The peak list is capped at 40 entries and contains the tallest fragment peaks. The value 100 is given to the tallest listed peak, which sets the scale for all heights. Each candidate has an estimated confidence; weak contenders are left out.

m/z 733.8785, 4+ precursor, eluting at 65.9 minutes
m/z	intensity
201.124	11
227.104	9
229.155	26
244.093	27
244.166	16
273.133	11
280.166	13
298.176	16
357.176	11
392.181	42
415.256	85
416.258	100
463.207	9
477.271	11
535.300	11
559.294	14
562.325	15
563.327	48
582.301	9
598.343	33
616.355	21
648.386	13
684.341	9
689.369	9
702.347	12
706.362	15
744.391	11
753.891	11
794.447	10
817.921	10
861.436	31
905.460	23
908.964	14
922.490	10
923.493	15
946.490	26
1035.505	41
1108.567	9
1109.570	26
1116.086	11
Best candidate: VAEGMTLPELGISQETIKPSGFAIQC[Carbamidomethyl]R, high, 90%
Elemental formula: C127H210N34O41S2; Intensity explained: 25%; Bonds covered: 10 of 26; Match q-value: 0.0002; Protein's organism: Psylliodes chrysocephalus; Measured neutral mass: 2931.485 Da
Identified fragments: {"1035.505": "y9+", "861.436": "y15++", "946.490": "y17++", "908.964": "y16-H2O++", "702.347": "b7+", "1116.086": "y20++", "357.176": "b4+", "744.391": "y20+++", "753.891": "y13++", "817.921": "y14++", "689.369": "y12++", "463.207": "y3+", "684.341": "b7-H2O+", "582.301": "y10++"}

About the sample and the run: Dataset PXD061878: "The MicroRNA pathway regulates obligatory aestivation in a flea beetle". Organism(s): Psylliodes chrysocephalus. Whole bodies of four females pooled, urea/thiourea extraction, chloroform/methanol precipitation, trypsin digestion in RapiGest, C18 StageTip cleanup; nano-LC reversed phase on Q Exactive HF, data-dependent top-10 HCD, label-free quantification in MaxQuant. Experimental condition: material: whole body, adult females (pool of 4). The protease used was trypsin. Fragmented using HCD.